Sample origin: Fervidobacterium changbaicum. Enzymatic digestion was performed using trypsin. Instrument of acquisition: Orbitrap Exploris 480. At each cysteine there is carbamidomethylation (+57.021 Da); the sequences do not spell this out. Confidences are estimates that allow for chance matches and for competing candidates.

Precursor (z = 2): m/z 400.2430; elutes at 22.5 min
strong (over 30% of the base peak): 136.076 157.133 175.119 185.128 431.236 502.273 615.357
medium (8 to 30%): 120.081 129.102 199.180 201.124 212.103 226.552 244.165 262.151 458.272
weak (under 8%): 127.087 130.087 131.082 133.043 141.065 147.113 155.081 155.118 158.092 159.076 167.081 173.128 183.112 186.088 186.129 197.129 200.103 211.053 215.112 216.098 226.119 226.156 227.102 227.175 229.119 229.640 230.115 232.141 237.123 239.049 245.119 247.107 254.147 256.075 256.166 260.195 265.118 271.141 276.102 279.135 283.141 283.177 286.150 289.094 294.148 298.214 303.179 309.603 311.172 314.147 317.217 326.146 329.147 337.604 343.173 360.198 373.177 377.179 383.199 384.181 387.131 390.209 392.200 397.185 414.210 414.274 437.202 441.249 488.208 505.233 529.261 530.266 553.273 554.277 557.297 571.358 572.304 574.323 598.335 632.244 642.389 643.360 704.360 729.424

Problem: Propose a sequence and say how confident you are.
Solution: AILAAQGR (confidence 99%)

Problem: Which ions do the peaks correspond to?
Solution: y1 175.119 | y2 232.141 | y3 360.198 | y4 431.236 | y5 502.273 | y6 615.357 | b2 185.128 | b3 298.214 | y1-NH3 158.092 | y2-NH3 215.112 | y3-NH3 343.173 | y4-NH3 414.210 | y6-NH3 598.335 | a2 157.133 | QG internal 186.088 | IL-CO internal 199.180 | AQ internal 200.103 | IL internal 227.175 | LAA internal 256.166 | AAQ internal 271.141 | b2 isotope 186.129

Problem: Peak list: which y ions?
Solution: y1, y2, y3, y4, y5 and y6.

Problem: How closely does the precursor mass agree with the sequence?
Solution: With a calculated m/z of 400.2429, the error comes to +0.3 ppm.